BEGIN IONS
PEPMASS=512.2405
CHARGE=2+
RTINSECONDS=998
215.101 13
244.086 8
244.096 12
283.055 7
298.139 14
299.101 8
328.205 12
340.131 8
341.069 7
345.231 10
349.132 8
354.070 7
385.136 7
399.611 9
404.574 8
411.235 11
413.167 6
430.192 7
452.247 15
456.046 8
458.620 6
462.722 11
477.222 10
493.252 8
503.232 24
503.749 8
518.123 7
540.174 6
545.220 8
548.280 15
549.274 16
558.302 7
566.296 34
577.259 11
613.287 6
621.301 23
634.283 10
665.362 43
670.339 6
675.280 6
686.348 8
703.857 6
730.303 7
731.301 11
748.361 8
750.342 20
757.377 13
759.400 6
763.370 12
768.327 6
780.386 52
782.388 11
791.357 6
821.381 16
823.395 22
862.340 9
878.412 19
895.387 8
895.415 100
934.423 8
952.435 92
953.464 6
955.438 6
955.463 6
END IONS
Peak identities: 895.42 y8, 952.44 y9, 780.39 y7, 665.36 y6, 566.30 y5, 503.23 parent-H2O++, 549.27 y5-NH3, 452.25 y4, 548.28 y5-H2O, 215.10 internal DV, 763.37 y7-NH3, 244.10 b3, 934.42 y9-H2O, 730.30 b8, 430.19 internal DVNT
Leading candidate: AGDDVNTGFK
Certainty: 0.99
Elemental formula: C43H66N12O17; Error: -0.4 ppm; Share of listed intensity explained: 50%; Bonds covered: 7 of 9; Measured neutral mass: 1022.466 Da; Order taken from the database: T7-G8, F9-K10

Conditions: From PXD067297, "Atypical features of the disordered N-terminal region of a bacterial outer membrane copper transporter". The sample was prepared from Caulobacter vibrioides NA1000. Experimental condition: strain: NA1000; medium: PYE. enzyme=trypsin. Data acquired on timsTOF Pro.